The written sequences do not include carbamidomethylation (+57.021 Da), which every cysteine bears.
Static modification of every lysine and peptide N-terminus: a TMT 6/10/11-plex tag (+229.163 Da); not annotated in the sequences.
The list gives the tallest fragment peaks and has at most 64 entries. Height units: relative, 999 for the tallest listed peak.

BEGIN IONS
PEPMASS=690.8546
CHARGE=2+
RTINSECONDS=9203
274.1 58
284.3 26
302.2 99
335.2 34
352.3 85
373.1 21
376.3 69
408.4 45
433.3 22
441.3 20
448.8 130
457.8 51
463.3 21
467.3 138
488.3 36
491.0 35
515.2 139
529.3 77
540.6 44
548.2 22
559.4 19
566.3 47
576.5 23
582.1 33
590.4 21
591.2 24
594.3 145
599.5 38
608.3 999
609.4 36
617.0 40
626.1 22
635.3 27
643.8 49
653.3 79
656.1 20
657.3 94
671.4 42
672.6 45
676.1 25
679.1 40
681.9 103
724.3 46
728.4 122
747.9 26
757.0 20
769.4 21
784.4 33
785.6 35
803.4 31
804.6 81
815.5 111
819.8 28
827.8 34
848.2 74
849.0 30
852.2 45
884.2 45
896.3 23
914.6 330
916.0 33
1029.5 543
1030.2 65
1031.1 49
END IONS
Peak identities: 352.3 (y2 +WF), 467.3 (y3 +D), 566.3 (y4 +V), 653.3 (y5 +S), 724.3 (y6 +A), 529.3 (b3 +DAI), 657.3 (b4 +Q), 728.4 (b5 +A), 815.5 (b6 +S), 914.6 (b7 +V), 1029.5 (b8 +D), 635.3 (y5-18), 681.9 (precursor-18^2)
Proposed peptides: {"DAIQASVDWF": 0.99}
Elemental formula: C61[13C]4H94N13[15N]O19
Precursor error: +1.6 ppm
Bonds covered: 6 of 9
From protein: GDP-L-fucose synthase (PAPYR_10347, A0ABQ8U7X3)
Specificity: one end was not made by the enzyme

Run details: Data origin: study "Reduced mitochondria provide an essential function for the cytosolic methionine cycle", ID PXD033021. Sampled organism(s): Paratrimastix pyriformis. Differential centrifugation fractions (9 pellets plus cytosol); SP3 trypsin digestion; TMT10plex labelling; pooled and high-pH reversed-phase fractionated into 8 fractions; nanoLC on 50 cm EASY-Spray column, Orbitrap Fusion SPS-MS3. Experimental condition: material: cells; tmt channels: differential centrifugation subcellular fractions (LOPIT). The protease used was trypsin. Fragmentation by CID; spectra measured on Orbitrap Fusion. MS2 resolution: low (0.5 m/z tolerance).